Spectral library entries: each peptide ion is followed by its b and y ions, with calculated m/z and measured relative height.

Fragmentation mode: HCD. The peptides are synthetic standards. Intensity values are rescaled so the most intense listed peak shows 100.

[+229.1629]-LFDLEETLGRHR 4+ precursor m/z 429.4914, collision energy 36
175.119	36	y1+
263.154	5	y4++
312.178	8	y2+
319.696	7	y5++
343.254	40	b1+
370.220	20	y6++
409.214	1	y10+++
434.741	37	y7++
490.323	23	b2+
499.262	39	y8++
525.300	2	y4+
555.804	9	y9++
605.350	100	b3+
613.318	2	y10++
638.385	1	y5+
718.434	11	b4+
847.476	2	b5+

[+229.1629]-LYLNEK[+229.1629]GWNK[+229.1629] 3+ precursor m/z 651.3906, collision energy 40
343.254	100	b1+
376.276	44	y1+
490.319	43	y2+
506.318	70	b2+
545.842	21	y5++
610.376	18	b6++
619.402	29	b3+
638.887	8	b7++
667.385	16	y7++
676.398	20	y3+
723.927	16	y8++
731.927	5	b8++
733.419	79	y4+
788.948	9	b9++
805.459	24	y9++
862.487	42	b5+
1090.677	6	y5+
1219.720	5	y6+
1276.767	3	b7+
1333.763	5	y7+
1446.847	1	y8+

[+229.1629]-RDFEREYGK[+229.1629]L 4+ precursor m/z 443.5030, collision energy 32
132.102	48	y1+
193.639	17	b1++
245.184	2	y2++
251.153	100	b2++
311.842	24	b5+++
324.687	4	b3++
354.856	26	b6+++
375.215	11	y7+++
389.208	22	b4++
409.210	6	b7+++
428.217	6	b8+++
467.259	7	b5++
489.360	67	y2+
497.798	24	y6++
531.780	6	b6++
546.381	74	y3+
547.303	4	b9+++
562.319	17	y7++
635.853	74	y8++
641.823	13	b8++
693.367	13	y9++
709.445	22	y4+
838.487	7	y5+

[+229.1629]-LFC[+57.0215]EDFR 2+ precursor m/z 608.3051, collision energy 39
175.119	20	y1+
322.187	100	y2+
343.254	16	b1+
437.214	3	y3+
490.323	10	b2+
650.353	5	b3+
726.288	2	y5+
779.396	5	b4+
873.356	4	y6+
894.423	26	b5+

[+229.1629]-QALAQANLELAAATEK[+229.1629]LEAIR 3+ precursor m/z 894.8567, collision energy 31
175.119	39	y1+
288.203	5	y2+
358.229	42	b1+
359.240	32	y3+
429.266	27	b2+
479.816	30	y6++
488.283	7	y4+
542.350	43	b3+
544.337	5	y7++
594.861	9	y8++
601.367	11	y5+
613.387	30	b4+
630.380	16	y9++
665.898	20	y10++
701.417	23	y11++
741.446	36	b5+
757.959	39	y12++
812.483	30	b6+
822.480	16	y13++
879.022	8	y14++
926.526	39	b7+
936.044	19	y15++
958.625	9	y6+
971.562	26	y16++
1035.591	27	y17++
1039.610	16	b8+
1041.602	19	b16++
1071.110	57	y18++
1087.667	15	y7+
1098.144	18	b17++
1127.652	36	y19++
1162.665	47	b18++
1163.171	100	y20++
1168.652	31	b9+
1188.715	31	y8+
1198.183	22	b19++
1254.725	54	b20++
1259.752	38	y9+
1281.736	12	b10+
1330.789	39	y10+
1352.774	9	b11+
1401.826	31	y11+
1514.910	15	y12+
1643.953	8	y13+

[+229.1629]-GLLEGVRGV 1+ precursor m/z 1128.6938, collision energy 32
287.192	7	b1+
331.209	8	y3+
400.276	25	b2+
430.277	4	y4+
487.299	100	y5+
513.360	35	b3+
616.341	7	y6+
642.402	43	b4+
699.424	25	b5+
729.425	5	y7+
798.492	30	b6+
842.509	2	y8+
954.593	32	b7+
1011.615	13	b8+

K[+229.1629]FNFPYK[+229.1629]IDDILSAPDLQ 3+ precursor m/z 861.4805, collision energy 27
147.076	28	y1+
260.160	20	y2+
472.240	97	y4+
543.277	12	y5+
630.309	8	y6+
692.413	8	b7++
748.955	8	b8++
806.469	6	b9++
856.477	7	y8+
863.982	24	b10++
920.524	23	b11++
977.066	51	b12++
1020.582	39	b13++
1056.101	100	b14++
1162.141	27	b16++
1218.683	17	b17++

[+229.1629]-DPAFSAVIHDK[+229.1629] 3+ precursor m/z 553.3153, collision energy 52
314.684	14	y3++
345.197	100	b1+
376.276	59	y1+
442.250	26	b2+
491.303	36	y2+
513.287	60	b3+
628.362	9	y3+
660.355	25	b4+
741.446	2	y4+
747.387	23	b5+
818.425	7	b6+

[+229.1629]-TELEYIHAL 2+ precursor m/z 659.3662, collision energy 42
132.102	2	y1+
203.139	2	y2+
331.218	6	b1+
340.198	11	y3+
460.260	23	b2+
573.345	22	b3+
702.387	100	b4+
865.450	50	b5+
978.535	10	b6+

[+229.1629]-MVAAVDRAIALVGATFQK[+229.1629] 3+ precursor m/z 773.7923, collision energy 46
361.211	100	b1+
376.276	77	y1+
460.279	52	b2+
486.779	23	b7++
504.334	34	y2+
522.297	6	b8++
531.316	73	b3+
578.839	7	b9++
602.353	85	b4+
614.358	16	b10++
651.403	20	y3+
670.900	9	b11++
701.422	53	b5+
720.434	9	b12++
748.945	16	b13++
752.450	19	y4+
784.463	7	b14++
816.449	34	b6+
880.509	19	y6+
979.577	6	y7+
1156.671	5	b9+

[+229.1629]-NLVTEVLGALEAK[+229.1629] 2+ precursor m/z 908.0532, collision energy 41
344.213	100	b1+
376.276	39	y1+
447.313	48	y2+
457.297	90	b2+
556.366	54	b3+
576.355	23	y3+
657.413	27	b4+
689.440	16	y4+
760.477	10	y5+
786.456	64	b5+
817.498	27	y6+
885.524	30	b6+
930.582	17	y7+
998.608	11	b7+
1029.651	7	y8+
1055.630	11	b8+
1126.667	7	b9+
1158.693	4	y9+
1239.751	2	b10+
1259.741	7	y10+
1358.809	2	y11+
1368.794	2	b11+

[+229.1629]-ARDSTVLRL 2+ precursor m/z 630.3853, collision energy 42
132.102	13	y1+
250.681	10	y4++
288.203	34	y2+
301.207	31	b1+
330.187	9	b4++
380.711	39	b5++
401.287	13	y3+
430.245	53	b6++
457.308	36	b2+
480.285	7	y8++
486.787	60	b7++
500.355	30	y4+
564.838	100	b8++
572.335	64	b3+
601.403	13	y5+
659.367	7	b4+
688.435	91	y6+
760.415	21	b5+
803.462	29	y7+
859.484	49	b6+
972.568	69	b7+

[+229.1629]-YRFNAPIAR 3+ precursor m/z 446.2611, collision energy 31
175.119	67	y1+
228.650	29	y4++
246.156	13	y2+
264.169	3	y5++
275.171	23	b2++
348.705	2	b3++
359.240	26	y3+
393.234	6	b1+
405.727	19	b4++
441.245	51	b5++
456.293	100	y4+
472.775	3	y8++
489.772	46	b6++
527.330	23	y5+
546.314	78	b7++
549.335	1	b2+
581.832	49	b8++
641.373	15	y6+
696.403	2	b3+
788.441	15	y7+
810.446	1	b4+
881.483	5	b5+
978.536	1	b6+
1091.620	2	b7+

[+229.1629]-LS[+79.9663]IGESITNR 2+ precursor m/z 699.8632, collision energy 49
175.119	100	y1+
289.162	19	y2+
343.254	62	b1+
390.210	16	y3+
503.294	7	y4+
590.326	24	y5+
680.358	2	b4+
776.390	5	y7+
889.474	4	y8+